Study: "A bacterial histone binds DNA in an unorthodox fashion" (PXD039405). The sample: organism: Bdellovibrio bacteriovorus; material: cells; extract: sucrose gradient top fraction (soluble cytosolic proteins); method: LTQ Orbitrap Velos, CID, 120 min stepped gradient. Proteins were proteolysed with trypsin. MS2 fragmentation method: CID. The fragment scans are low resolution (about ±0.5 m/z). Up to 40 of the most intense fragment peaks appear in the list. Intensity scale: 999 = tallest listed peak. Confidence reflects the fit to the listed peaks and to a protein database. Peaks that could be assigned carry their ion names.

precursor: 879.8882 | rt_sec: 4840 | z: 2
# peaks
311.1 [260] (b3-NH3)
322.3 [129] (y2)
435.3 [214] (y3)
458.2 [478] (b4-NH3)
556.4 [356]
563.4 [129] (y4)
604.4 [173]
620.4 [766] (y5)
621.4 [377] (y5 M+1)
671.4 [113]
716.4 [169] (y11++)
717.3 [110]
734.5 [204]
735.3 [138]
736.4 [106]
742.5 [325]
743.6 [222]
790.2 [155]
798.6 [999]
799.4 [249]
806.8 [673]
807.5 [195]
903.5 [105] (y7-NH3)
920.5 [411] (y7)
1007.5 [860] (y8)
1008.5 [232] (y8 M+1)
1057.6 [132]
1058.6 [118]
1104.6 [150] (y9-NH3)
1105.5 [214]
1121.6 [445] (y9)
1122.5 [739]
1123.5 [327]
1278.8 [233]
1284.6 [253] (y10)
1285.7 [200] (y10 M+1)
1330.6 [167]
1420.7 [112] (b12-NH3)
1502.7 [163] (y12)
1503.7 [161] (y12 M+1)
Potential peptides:
#1 QQAM(ox)YNSNWGQLM(ox)R (prob. 99%)
Monoisotopic mass: 1757.7614 Da; Share of listed intensity explained: 49%; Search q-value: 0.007; Protein match: 5'-nucleotidase (B9G79_01750, A0A1Z3N4G9); Protein's organism: Bdellovibrio bacteriovorus; Order not shown by the fragments: N8-W9, M13-R14